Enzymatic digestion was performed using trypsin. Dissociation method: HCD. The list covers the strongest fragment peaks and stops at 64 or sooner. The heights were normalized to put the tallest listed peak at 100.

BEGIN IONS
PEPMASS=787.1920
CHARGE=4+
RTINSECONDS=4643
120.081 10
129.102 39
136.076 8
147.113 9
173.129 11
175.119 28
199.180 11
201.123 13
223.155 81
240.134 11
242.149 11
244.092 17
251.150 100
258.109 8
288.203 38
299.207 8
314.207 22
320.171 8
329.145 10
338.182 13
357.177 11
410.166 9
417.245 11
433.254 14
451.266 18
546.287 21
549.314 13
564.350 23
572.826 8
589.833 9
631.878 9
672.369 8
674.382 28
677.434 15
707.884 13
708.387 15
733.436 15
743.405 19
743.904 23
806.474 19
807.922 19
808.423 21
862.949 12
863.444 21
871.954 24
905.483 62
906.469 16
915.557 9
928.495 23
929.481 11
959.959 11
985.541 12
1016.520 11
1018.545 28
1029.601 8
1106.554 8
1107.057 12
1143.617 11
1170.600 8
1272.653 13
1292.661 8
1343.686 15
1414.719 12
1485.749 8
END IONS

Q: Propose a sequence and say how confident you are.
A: HLSIILEKDQLIQEAAAENNKLKEEIR
Match confidence: almost certain, 99%

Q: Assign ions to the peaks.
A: {"173.129": "int. LS-CO", "175.119": "y1", "201.123": "int. LS", "223.155": "a2", "242.149": "int. QL", "244.092": "int. DQ", "251.150": "b2", "258.109": "int. QE", "288.203": "y2", "314.207": "int. LSI", "320.171": "b3-H2O", "329.145": "int. QEA", "338.182": "b3", "357.177": "int. DQL", "417.245": "y3", "433.254": "b4-H2O", "451.266": "b4", "546.287": "y4", "564.350": "b5", "672.369": "y11++", "674.382": "y5", "677.434": "b6", "707.884": "y12++", "708.387": "y12++ iso1", "743.405": "y13++", "743.904": "y13++ iso1", "806.474": "b7", "807.922": "y14++", "808.423": "y14++ iso1", "862.949": "y15-H2O++", "863.444": "y15-NH3++", "871.954": "y15++", "915.557": "y7", "928.495": "y16++", "1029.601": "y8"}

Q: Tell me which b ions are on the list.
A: b2, b3, b4, b5, b6 and b7.

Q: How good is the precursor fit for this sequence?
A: m/z calculated: 787.1858. Resulting error: +7.8 ppm.

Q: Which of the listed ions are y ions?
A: y1, y2, y3, y4, y5, y7, y8, y11, y12, y13, y14, y15 and y16.